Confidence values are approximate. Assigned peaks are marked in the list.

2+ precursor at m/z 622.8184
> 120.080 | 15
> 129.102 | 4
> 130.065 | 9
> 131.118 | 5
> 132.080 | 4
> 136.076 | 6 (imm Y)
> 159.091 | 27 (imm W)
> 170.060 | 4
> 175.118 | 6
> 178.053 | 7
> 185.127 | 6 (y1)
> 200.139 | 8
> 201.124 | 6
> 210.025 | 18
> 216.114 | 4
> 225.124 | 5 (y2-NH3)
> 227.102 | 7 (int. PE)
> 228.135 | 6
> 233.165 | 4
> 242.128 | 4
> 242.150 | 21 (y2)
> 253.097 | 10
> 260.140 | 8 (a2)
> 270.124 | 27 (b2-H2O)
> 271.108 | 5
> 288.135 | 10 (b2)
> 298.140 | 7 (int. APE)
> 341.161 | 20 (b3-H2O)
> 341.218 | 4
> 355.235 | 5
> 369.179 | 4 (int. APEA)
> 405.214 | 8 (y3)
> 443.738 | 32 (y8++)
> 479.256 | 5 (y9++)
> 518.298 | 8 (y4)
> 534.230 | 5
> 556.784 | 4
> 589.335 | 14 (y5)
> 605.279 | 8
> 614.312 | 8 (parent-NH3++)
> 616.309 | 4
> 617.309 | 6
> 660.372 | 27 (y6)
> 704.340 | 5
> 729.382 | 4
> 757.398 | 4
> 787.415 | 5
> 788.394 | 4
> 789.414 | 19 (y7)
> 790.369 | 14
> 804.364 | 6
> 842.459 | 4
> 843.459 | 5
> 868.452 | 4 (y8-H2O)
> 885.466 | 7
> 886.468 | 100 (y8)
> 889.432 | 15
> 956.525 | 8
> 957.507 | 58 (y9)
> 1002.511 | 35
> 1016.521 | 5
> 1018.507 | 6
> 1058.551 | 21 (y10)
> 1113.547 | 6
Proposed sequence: WTAPEAALYGR[Label:13C(6)15N(4)] (secure, 99%)
Molecular formula: C51[13C]6H83N11[15N]4O16; Monoisotopic mass: 1243.6225 Da; Explained intensity: 61%; Backbone bonds with an ion: 10 of 10; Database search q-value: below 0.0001; Observed mass: 1243.622 Da; Order not shown by the fragments: none

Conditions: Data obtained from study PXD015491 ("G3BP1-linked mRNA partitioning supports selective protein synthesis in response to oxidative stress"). The sample derives from Homo sapiens. Sample details: strain: PC-3; material: cells; extract: streptavidin pull-down of APEX-biotinylated proteins; silac mix: light empty-vector APEX control and heavy APEX-G3BP1. Proteins were digested with trypsin. Instrument used: Orbitrap Fusion Lumos. Fragmentation used: HCD.